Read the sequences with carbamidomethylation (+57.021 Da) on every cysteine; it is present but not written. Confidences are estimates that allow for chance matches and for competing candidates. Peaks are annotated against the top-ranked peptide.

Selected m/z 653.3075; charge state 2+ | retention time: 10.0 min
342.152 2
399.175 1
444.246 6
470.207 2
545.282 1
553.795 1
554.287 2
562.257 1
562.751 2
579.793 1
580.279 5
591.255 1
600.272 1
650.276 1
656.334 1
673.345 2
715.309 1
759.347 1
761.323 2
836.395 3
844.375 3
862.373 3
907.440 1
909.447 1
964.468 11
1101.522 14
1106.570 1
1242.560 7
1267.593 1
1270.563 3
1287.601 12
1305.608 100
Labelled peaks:
- 1305.608: parent
- 1101.522: y10
- 964.468: y9
- 444.246: y4
- 836.395: y7
- 862.373: b8
- 844.375: b8-H2O
- 761.323: b7
- 342.152: b3
- 673.345: y6
- 470.207: b5
- 907.440: y8
- 545.282: y5
- 399.175: b4
Match: FGHGAYQTPAEK
Conf.: secure
Mods: none
Calculated mass: 1304.6149 Da
Precursor error: -11.1 ppm
Bonds covered: 7 of 11
Residues the ladder does not order: F1-G2, P9-K12

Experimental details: The origin of the sample is Periconia digitata. Sample details: strain: Y3 (CNCM I-4278); material: mycelium. Enzyme: trypsin. Acquisition instrument: timsTOF Pro.